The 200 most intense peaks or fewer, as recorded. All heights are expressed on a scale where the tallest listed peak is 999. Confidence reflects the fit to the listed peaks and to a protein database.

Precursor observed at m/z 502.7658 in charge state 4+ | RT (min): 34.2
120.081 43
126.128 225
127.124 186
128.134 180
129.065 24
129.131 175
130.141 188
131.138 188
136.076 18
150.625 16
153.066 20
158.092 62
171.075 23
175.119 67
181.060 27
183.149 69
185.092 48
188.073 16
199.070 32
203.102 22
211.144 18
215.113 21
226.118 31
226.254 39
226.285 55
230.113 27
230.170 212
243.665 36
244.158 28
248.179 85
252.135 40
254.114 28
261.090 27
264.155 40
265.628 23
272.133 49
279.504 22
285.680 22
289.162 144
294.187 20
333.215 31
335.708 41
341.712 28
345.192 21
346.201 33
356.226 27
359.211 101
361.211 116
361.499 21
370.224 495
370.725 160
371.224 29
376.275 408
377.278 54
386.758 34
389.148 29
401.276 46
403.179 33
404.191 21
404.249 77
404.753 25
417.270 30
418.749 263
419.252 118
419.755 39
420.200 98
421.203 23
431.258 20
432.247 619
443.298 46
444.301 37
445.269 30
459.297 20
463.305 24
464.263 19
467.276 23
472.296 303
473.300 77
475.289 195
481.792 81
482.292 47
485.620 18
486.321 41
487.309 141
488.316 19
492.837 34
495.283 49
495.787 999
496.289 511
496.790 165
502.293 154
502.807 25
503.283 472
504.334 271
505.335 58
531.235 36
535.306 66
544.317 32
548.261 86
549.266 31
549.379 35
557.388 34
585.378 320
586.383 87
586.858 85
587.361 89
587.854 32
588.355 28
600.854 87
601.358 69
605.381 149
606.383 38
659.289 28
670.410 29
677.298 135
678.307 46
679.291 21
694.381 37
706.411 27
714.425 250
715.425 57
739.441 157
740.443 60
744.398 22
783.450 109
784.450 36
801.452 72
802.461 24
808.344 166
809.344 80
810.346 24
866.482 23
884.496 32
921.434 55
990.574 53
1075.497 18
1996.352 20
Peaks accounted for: 175.119 [y1] | 289.162 [y3] | 420.200 [y4] | 548.261 [y5] | 677.298 [y6] | 808.344 [y7] | 921.434 [y8] | 1075.497 [y10] | 341.712 [b5^2+] | 739.441 [b6] | 370.224 [b6^2+] | 418.749 [b7^2+] | 467.276 [b8^2+] | 990.574 [b9] | 495.787 [b9^2+] | 544.317 [b10^2+] | 600.854 [b11^2+] | 158.092 [y1-NH3] | 215.113 [y2-NH3] | 272.133 [y3-NH3] | 403.179 [y4-NH3] | 531.235 [y5-NH3] | 659.289 [y6-H2O] | 535.306 [b10-H2O^2+] | 252.135 [int GPP] | 389.148 [int MEQ] | 230.170 [tag ion] | 126.128 [reporter] | 127.124 [reporter] | 128.134 [reporter] | 129.131 [reporter] | 130.141 [reporter] | 131.138 [reporter] | 370.725 [b6^2+ iso1] | 371.224 [b6^2+ iso2] | 419.252 [b7^2+ iso1] | 419.755 [b7^2+ iso2] | 421.203 [y4 iso1] | 496.289 [b9^2+ iso1] | 496.790 [b9^2+ iso2] | 549.266 [y5 iso1] | 601.358 [b11^2+ iso1] | 678.307 [y6 iso1] | 740.443 [b6 iso1] | 809.344 [y7 iso1] | 810.346 [y7 iso2]
Sequences that fit:
#1 (+229.16)-R(+28.03)GGPGGPPGPLMEQMGGR - leaning
Precursor neutral mass: 2007.034 Da

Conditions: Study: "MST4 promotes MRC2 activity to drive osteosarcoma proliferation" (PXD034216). Origin (species): Homo sapiens. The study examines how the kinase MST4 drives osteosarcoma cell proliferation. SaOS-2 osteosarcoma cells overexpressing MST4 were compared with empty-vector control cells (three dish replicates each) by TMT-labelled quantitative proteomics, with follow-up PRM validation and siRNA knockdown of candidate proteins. The sample: strain: SaOS-2; material: osteosarcoma cells; tmt mix: MST4 overexpression and empty vector control, three replicates each. Cleavage enzyme: trypsin. The peptide ions were fragmented by HCD; the mass spectrometer was Orbitrap Fusion.